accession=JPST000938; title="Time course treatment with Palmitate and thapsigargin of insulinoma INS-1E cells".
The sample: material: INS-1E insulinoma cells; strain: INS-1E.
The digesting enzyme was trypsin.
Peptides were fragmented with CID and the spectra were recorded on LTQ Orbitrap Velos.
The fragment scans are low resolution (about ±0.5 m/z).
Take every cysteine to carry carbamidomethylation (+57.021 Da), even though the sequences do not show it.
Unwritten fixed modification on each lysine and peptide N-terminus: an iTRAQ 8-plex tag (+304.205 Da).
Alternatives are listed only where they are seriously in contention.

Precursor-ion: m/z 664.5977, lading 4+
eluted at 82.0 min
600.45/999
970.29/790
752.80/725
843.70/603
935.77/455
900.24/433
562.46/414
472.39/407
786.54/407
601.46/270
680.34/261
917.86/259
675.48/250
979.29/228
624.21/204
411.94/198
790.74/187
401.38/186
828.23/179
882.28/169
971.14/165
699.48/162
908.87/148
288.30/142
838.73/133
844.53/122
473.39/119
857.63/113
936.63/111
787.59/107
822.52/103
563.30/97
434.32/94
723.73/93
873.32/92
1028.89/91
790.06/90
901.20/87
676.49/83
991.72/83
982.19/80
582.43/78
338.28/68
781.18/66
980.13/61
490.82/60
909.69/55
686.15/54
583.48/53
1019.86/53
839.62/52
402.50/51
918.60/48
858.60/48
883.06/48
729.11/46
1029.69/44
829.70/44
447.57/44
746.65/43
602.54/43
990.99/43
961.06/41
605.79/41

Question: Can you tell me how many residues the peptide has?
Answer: Residue count: 21.

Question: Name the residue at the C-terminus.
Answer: R (arginine).

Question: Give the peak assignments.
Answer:
288.30,y2
401.38,y3
472.39,y4
600.45,y5
699.48,y6
786.54,y7
857.63,y8
723.73,y13^2+
781.18,y14^2+
838.73,y15^2+
882.28,y16^2+
917.86,y17^2+
990.99,y18^2+
434.32,b1
562.46,b2
675.48,b3
822.52,b4
411.94,b4^2+
843.70,b12^2+
900.24,b13^2+
935.77,b14^2+
979.29,b15^2+
1028.89,b16^2+
582.43,y5-H2O
982.19,y18-H2O^2+
970.29,b15-H2O^2+
402.50,y3 iso1
473.39,y4 iso1
563.30,b2 iso1
601.46,y5 iso1
676.49,b3 iso1
787.59,y7 iso1
858.60,y8 iso1

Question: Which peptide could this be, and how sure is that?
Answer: EQLM[+15.9949]ASDDFGRDLASVQALLR
Certainty: 99%

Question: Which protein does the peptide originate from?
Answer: Spectrin alpha chain, non-erythrocytic 1 (Sptan1, P16086, Rattus norvegicus), residues 275 to 295 (shared; other genes: 2).

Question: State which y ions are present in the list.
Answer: y2, y3, y4, y5, y6, y7, y8, y13, y14, y15, y16, y17 and y18.